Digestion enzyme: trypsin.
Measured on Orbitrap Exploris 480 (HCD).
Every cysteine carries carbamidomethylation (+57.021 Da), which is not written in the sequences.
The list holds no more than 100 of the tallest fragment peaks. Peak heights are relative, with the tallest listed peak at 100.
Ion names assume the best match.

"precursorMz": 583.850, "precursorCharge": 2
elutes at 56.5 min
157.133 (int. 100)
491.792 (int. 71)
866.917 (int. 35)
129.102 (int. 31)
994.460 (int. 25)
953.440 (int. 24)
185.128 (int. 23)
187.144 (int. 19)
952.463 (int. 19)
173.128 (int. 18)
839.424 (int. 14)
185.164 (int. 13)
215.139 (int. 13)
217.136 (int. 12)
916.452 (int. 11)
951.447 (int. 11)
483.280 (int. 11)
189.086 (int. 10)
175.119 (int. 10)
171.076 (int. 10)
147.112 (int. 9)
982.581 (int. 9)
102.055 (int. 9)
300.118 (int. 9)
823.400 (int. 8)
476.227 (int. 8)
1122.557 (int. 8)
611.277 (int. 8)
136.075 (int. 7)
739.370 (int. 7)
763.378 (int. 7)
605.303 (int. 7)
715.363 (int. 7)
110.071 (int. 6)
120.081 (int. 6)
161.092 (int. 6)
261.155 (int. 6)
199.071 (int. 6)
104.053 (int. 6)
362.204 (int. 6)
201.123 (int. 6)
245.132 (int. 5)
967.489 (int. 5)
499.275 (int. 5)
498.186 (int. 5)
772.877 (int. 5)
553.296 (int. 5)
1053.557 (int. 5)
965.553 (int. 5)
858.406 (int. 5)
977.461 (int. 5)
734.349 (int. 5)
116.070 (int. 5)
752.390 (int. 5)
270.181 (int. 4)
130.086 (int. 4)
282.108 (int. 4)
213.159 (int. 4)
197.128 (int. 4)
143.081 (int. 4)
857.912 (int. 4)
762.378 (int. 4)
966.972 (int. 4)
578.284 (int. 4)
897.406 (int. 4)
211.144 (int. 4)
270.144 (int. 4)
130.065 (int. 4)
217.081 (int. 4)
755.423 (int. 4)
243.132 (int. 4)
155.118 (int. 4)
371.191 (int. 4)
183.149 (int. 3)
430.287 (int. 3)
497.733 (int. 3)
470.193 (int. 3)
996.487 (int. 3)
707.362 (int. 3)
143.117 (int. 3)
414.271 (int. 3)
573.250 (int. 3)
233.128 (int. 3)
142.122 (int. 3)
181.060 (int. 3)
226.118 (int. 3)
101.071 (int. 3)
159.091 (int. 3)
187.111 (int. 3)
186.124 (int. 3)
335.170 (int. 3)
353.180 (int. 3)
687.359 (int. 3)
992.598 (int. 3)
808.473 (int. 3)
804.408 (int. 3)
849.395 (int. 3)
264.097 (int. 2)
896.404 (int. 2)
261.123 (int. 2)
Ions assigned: y1 175.119 | y3 430.287 | y8 982.581 | y8(2+) 491.792 | b2 185.128 | b9 992.598 | y6-NH3 755.423 | y8-NH3 965.553 | y8-NH3(2+) 483.280 | a2 157.133 | int(PLIND) 553.296
Best hit: AIPLINDVRR (0.45)
Likely interfering peptide: AIESTVSTDGHLKPYEGWTNK/4 at m/z 584.04, with y1 147.112 | y2 261.155 | y3 362.204 | y5 605.303 | y6 734.349 | y7 897.406 | y8 994.460 | y9 1122.557